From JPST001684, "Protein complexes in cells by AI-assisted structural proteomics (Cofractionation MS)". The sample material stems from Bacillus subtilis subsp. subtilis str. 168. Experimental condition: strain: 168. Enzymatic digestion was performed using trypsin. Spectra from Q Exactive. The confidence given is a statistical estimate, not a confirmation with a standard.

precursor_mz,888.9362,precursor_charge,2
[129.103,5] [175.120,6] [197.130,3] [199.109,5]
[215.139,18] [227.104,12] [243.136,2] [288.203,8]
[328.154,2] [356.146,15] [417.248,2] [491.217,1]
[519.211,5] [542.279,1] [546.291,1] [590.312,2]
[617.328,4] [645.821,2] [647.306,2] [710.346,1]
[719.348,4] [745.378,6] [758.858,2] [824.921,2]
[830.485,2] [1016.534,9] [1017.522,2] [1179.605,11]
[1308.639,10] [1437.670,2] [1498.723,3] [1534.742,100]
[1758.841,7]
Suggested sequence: EIPEEYKE[Methyl]QAEELR (80%) / EIPEEYK[Methyl]EQAEELR (10%)
Protein: Elongation factor G (fusA, P80868)
Protein positions: 198-211
Precursor neutral mass: 1775.858 Da
Marked peaks under the best match: 1534.742 -> y12; 215.139 -> a2; 356.146 -> int PEE; 227.104 -> int PE; 1179.605 -> y9; 1308.639 -> y10; 1016.534 -> y8; 288.203 -> y2; 175.120 -> y1; 745.378 -> y6; 519.211 -> int PEEY; 199.109 -> int PE-CO; 617.328 -> y5; 719.348 -> y11 2+; 243.136 -> b2; 647.306 -> int PEEYK; 417.248 -> y3; 1437.670 -> y11; 645.821 -> y10-H2O 2+; 590.312 -> y9 2+; 758.858 -> y12-H2O 2+; 546.291 -> y4; 710.346 -> y11-H2O 2+